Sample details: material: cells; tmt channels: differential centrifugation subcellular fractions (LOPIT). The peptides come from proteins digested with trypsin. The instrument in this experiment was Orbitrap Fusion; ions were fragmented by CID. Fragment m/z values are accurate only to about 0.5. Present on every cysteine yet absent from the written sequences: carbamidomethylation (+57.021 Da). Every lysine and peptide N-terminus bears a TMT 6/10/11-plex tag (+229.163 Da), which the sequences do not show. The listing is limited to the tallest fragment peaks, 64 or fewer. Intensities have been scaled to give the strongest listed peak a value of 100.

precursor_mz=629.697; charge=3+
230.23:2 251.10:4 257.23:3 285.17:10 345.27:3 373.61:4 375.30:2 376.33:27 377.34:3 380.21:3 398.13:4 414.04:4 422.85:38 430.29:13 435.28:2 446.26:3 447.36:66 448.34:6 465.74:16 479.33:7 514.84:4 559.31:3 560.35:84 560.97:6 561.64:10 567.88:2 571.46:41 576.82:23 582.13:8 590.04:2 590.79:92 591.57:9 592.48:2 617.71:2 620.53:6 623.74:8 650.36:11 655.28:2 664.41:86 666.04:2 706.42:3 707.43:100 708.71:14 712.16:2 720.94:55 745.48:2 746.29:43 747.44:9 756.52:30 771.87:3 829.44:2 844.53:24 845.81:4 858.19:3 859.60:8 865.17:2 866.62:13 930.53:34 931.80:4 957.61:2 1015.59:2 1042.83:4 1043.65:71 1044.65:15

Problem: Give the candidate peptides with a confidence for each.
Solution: DATNDLALHFLAK [near certain, 99%]

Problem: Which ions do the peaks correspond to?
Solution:
| m/z | ion |
|---|---|
| 345.27 | b1 |
| 376.33 | y1 |
| 377.34 | y1 isotope |
| 422.85 | y5++ |
| 430.29 | b6++ or y2-NH3 |
| 447.36 | y2 |
| 448.34 | y2 isotope |
| 465.74 | b7++ |
| 479.33 | y6++ |
| 514.84 | y7++ |
| 560.35 | y3 |
| 571.46 | y8++ |
| 590.79 | b9++ |
| 623.74 | p-H2O+++ |
| 664.41 | b10++ |
| 707.43 | y4 |
| 720.94 | b11++ |
| 746.29 | b5 |
| 747.44 | b5 isotope |
| 756.52 | b12++ |
| 844.53 | y5 |
| 859.60 | b6 |
| 930.53 | b7 |
| 957.61 | y6 |
| 1043.65 | b8 |
| 1044.65 | b8 isotope |

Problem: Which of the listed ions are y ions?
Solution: y1, y2, y3, y4, y5, y6, y7 and y8.

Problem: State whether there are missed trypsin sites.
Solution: None.